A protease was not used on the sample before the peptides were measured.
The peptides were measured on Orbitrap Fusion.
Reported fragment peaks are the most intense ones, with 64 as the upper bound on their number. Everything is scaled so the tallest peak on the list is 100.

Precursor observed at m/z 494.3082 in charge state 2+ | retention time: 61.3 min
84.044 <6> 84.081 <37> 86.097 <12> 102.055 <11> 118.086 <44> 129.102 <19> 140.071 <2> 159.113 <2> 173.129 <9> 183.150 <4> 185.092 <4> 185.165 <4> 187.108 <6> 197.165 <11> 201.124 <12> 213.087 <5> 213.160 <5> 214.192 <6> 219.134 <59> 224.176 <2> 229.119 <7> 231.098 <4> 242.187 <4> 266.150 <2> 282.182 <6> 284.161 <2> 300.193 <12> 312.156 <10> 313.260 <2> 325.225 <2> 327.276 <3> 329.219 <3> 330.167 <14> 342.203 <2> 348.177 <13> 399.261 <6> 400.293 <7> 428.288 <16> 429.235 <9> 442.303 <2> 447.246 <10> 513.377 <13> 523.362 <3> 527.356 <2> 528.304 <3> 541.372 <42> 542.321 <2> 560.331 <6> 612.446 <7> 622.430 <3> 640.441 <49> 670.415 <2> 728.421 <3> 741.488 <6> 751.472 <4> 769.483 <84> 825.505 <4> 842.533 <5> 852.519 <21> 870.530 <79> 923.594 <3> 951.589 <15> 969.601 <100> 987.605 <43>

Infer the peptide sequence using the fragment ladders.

The precursor is at m/z 494.3082, its charge is 2+, and its neutral mass is 986.602 Da.

Start at 19.018 (water plus a proton) and follow the y series from the C-terminus:
y1 118.086: +99.068 = V
y2 219.134: +101.048 = T
y3 348.177: +129.043 = E
y4 447.246: +99.069 = V
y5 560.331: +113.085 = L/I
From the last y ion to the whole peptide (MH+): 427.28 = an unread stretch

Beginning at a proton (1.007), read the b ions from the N-terminus:
b2 242.187: +241.180 = tentatively K + L/I, order unknown
b3 329.219: +87.032 = S
b4 428.288: +99.069 = V
b5 541.372: +113.084 = L/I
b6 640.441: +99.069 = V
b7 769.483: +129.042 = E
b8 870.530: +101.047 = T
Going from the last b ion to the whole peptide (MH+ minus water): 99.07 = V

That gives <gap 241.180>SVLVETV; these steps do not settle the rest. Any L could be I.

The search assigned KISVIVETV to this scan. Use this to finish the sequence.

- KI: calculated 241.179, observed 241.180
Its calculated mass is 986.601 Da, and the precursor gives 986.602.

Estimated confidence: 99%
Fragment assignments: 118.086 is y1 +V; 219.134 is y2 +T; 348.177 is y3 +E; 447.246 is y4 +V; 560.331 is y5 +I; 242.187 is b2 +KI; 329.219 is b3 +S; 428.288 is b4 +V; 541.372 is b5 +I; 640.441 is b6 +V; 769.483 is b7 +E; 870.530 is b8 +T; 201.124 is y2-H2O; 330.167 is y3-H2O; 429.235 is y4-H2O; 542.321 is y5-H2O; 728.421 is y7-H2O; 224.176 is b2-H2O; 523.362 is b5-H2O; 622.430 is b6-H2O; 751.472 is b7-H2O; 852.519 is b8-H2O; 214.192 is a2; 400.293 is a4; 513.377 is a5; 612.446 is a6; 741.488 is a7; 842.533 is a8; 987.605 is prec; 159.113 is SV-CO internal; 185.165 is VI-CO internal; 187.108 is SV internal; 213.087 is ET-H2O internal; 213.160 is VI internal; 229.119 is VE internal; 231.098 is ET internal; 282.182 is ISV-H2O internal; 300.193 is ISV internal; 342.203 is IVE internal; 399.261 is SVIV internal; 84.044 is imm E-H2O; 84.081 is imm K-NH3; 86.097 is imm L/I; 102.055 is imm E